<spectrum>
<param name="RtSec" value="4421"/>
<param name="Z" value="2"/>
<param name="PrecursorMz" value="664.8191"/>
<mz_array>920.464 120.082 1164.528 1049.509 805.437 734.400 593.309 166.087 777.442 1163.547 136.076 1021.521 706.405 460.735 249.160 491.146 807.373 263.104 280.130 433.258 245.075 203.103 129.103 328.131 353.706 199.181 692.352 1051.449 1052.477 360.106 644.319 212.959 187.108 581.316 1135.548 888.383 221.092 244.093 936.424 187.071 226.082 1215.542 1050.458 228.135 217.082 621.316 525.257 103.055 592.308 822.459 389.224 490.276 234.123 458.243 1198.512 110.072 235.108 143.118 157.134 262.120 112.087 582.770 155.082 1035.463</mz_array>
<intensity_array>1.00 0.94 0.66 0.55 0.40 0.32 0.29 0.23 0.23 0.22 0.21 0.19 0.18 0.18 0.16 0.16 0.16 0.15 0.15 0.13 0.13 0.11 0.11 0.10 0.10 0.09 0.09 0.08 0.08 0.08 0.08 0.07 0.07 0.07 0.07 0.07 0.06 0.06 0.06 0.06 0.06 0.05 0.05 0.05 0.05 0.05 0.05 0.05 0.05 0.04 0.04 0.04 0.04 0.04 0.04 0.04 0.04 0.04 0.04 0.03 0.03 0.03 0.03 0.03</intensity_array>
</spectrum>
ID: IYRGPFADENF [0.99]
Calculated mass: 1327.6197 Da
Mass error: +3.0 ppm
Bond coverage: 9 of 10
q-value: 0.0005
From protein: Peptidyl-prolyl cis-trans isomerase H (PPIH, O43447)
Protein positions: 90-100
Species: Homo sapiens
Measured neutral mass: 1327.624 Da
Residues whose order the peaks leave open: P5-F6
Identified fragments: {"b8+": 920.464, "F immonium": 120.082, "b9+": 1049.509, "b7+": 805.437, "b6+": 734.400, "y1+": 166.087, "a7+": 777.442, "b10+": 1163.547, "Y immonium": 136.076, "a6+": 706.405, "b8++": 460.735, "a2+": 249.160, "y2-NH3+": 263.104, "y2+": 280.130, "b3+": 433.258, "int(DE)": 245.075, "y9+": 1052.477, "a10+": 1135.548, "int(EN)": 244.093, "int(AD)": 187.071, "int(EN-H2O)": 226.082, "y10+": 1215.542, "int(DE-CO)": 217.082, "b9++": 525.257, "b4+": 490.276, "y10-NH3+": 1198.512, "y2-H2O+": 262.120, "R-NH3 immonium": 112.087, "int(GP)": 155.082, "y9-NH3+": 1035.463}

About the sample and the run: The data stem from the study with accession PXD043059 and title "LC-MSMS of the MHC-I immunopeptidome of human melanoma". Organism: Homo sapiens. The sample: extract: MHC class I immunoprecipitated peptides. Digestion enzyme: none used. Mass spectrometer used: orbitrap.